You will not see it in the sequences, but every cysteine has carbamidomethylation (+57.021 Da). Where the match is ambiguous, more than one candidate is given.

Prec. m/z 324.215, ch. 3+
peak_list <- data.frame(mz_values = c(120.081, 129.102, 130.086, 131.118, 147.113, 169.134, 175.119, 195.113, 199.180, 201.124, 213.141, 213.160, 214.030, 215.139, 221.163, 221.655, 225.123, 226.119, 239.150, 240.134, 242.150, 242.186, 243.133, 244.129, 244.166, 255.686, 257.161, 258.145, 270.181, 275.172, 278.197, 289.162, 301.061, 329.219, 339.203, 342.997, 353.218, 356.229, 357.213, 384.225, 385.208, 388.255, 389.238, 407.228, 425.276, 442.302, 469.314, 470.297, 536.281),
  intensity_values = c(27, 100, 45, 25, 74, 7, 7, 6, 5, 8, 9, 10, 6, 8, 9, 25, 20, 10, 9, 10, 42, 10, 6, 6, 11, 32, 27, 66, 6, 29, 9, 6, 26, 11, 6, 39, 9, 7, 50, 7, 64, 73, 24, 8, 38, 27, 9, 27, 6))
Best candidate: IKDLILQK
Confidence: 75%
Could also be: KLDLLLQK 10%
More than one peptide fits the precursor and some of the fragments.
Measured neutral mass: 969.623 Da
Matched peaks, taking the likeliest candidate:
147.113: y1 +K
275.172: y2 +Q
388.255: y3 +L
242.186: b2 +IK
357.213: b3 +D
470.297: b4 +L
129.102: y1-H2O
130.086: y1-NH3
257.161: y2-H2O
258.145: y2-NH3
339.203: b3-H2O
329.219: a3
442.302: a4

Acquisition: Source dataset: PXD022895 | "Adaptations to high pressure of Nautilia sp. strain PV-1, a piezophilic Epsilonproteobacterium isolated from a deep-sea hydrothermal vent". The sample was taken from Nautilia sp. PV-1. The sample: strain: PV-1; material: cells; genome: NZ_CP026530. Proteins were digested with trypsin. Spectra were acquired on Q Exactive HF.